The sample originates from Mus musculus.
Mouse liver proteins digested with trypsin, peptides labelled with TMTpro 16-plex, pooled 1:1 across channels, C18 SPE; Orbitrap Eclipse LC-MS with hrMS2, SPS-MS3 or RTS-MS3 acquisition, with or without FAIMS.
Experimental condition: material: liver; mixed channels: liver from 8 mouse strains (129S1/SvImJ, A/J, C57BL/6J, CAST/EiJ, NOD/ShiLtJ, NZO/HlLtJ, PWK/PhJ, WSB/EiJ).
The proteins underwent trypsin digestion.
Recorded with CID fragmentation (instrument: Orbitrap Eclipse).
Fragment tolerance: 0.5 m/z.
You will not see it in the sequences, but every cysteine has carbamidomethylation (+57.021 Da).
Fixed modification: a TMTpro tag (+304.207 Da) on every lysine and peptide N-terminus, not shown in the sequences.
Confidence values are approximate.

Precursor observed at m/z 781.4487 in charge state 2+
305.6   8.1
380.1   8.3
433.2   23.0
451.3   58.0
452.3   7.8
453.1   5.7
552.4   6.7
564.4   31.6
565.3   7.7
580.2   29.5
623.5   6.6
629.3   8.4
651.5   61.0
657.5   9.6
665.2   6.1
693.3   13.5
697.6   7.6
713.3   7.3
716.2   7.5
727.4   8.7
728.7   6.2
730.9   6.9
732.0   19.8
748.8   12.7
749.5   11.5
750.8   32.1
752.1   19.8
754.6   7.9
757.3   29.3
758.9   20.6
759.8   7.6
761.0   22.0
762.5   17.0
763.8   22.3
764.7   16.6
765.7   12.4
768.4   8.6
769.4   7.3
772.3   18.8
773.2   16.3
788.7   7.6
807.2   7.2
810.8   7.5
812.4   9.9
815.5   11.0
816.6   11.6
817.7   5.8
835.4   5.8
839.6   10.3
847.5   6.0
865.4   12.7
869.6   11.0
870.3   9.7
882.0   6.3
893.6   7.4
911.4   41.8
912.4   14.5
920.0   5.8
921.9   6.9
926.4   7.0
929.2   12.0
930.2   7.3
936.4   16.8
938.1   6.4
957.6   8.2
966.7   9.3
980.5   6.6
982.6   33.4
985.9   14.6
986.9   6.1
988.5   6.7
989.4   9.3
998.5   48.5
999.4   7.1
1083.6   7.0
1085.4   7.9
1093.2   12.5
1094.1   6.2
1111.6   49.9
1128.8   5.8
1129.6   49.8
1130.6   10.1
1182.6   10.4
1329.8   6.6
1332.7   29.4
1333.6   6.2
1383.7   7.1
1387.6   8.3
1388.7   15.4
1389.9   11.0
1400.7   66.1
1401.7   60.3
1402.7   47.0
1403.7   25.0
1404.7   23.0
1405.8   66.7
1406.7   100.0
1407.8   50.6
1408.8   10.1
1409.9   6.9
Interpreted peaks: 451.3 y1, 564.4 y2, 693.3 y3, 911.4 y5, 982.6 y6, 1129.6 y7, 433.2 b1, 580.2 b2, 651.5 b3, 998.5 b6, 1111.6 b7, 893.6 y5-H2O, 980.5 b6-H2O, 552.4 a2, 623.5 a3, 1083.6 a7, 772.3 parent-H2O²⁺, 452.3 y1 iso1, 912.4 y5 iso1, 999.4 b6 iso1, 1130.6 y7 iso1
Candidate peptides: {"QFAMSELK": 0.99}
Modified residues: only the fixed ones
Molecular formula: C58[13C]14H118N12[15N]4O19S
Monoisotopic mass: 1560.8831 Da
Error: -0.2 ppm
Explained intensity: 31%
Backbone bonds with an ion: 6 of 7
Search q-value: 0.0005
Residues the ladder does not order: M4-S5